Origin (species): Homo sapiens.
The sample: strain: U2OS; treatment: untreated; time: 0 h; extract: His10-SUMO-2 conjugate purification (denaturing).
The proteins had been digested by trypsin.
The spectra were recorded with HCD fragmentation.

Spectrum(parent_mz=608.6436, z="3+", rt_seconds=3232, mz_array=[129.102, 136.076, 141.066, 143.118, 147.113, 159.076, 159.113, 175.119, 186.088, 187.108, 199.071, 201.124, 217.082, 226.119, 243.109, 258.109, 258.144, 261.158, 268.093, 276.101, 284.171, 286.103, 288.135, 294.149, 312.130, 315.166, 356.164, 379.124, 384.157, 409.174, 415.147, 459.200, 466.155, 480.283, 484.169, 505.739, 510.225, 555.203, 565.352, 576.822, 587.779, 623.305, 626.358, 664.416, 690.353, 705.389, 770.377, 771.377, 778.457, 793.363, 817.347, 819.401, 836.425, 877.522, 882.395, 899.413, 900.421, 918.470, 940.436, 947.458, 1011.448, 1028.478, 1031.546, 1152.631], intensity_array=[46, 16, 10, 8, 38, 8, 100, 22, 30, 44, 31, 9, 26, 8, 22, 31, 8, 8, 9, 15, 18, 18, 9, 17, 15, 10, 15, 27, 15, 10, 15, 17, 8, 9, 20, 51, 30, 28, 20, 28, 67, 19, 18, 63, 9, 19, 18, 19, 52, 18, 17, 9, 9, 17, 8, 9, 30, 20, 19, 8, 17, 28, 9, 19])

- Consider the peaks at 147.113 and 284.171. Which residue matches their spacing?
  Between the peaks lies a gap of 137.058, matching histidine (H), for which the residue mass is 137.059.

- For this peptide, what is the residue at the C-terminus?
  That is lysine (K).

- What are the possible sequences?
  (pyro)-QSSESAVSSTVNPVAIHK (99%)

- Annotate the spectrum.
  664.42 [y6+], 778.46 [y7+], 129.10 [y1-H2O+], 147.11 [y1+], 258.11 [a3+], 199.07 [b2+], 555.20 [b6-H2O+], 576.82 [y11++], 484.17 [b5-H2O+], 1152.63 [y11+], 705.39 [y14++], 284.17 [y2+], 626.36 [y12++], 286.10 [b3+], 877.52 [y8+], 415.15 [b4+], 315.17 [int TVN], 268.09 [b3-H2O+], 258.14 [int SAV]

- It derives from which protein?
  Zinc finger protein GLI2 (GLI2, P10070), residues 356 to 373.

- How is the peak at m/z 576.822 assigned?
  m/z 576.822 is due to y11++, that is, the last 11 residues (SSTVNPVAIHK), charge 2+.